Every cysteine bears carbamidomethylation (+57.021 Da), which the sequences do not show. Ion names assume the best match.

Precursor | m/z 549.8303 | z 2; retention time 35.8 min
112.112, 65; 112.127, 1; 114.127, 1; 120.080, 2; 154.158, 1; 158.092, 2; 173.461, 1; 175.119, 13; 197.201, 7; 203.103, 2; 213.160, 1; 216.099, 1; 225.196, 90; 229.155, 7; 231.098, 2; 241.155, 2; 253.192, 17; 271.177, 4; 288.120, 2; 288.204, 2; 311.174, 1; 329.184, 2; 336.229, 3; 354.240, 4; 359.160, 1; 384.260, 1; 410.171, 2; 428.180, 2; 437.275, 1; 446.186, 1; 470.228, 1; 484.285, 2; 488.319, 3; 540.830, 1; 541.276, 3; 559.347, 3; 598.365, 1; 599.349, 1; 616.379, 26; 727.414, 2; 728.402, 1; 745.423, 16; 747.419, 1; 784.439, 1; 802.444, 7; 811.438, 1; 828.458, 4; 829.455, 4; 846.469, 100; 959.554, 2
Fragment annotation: 175.119 is y1 +R | 288.204 is y2 +L | 488.319 is y4 +SI | 616.379 is y6 +GA | 745.423 is y7 +E | 846.469 is y8 +T | 959.554 is y9 +I | 253.192 is b2 +(+26.02)-II | 354.240 is b3 +T | 158.092 is y1-NH3 | 271.177 is y2-NH3 | 384.260 is y3-NH3 | 598.365 is y6-H2O | 599.349 is y6-NH3 | 727.414 is y7-H2O | 728.402 is y7-NH3 | 828.458 is y8-H2O | 336.229 is b3-H2O | 112.112 is a1 | 225.196 is a2 | 540.830 is precursor-H2O^2+ | 203.103 is internal TE-CO | 216.099 is internal GAS | 231.098 is internal TE | 288.120 is internal TEG | 329.184 is internal GASI | 359.160 is internal TEGA | 829.455 is y8-H2O isotope
Shortlist:
* (+26.02)-IITEGASILR - 85%
PTMs: an acetaldehyde adduct on the N-terminus | Error: +1.4 ppm | Intensity explained: 88% | Bond coverage: 7 of 9 | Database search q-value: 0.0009 | Protein match: Protein phosphatase 3 catalytic subunit alpha (Ppp3ca, P63328) | Protein positions: 64-73 | Observed mass: 1097.646 Da

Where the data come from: The sample material stems from Mus musculus. Recorded for this sample: material: cerebral cortex; treatment: naive (no nerve injury); fraction: 5. Proteolysis: trypsin. MS/MS on Orbitrap Fusion, fragmentation by HCD.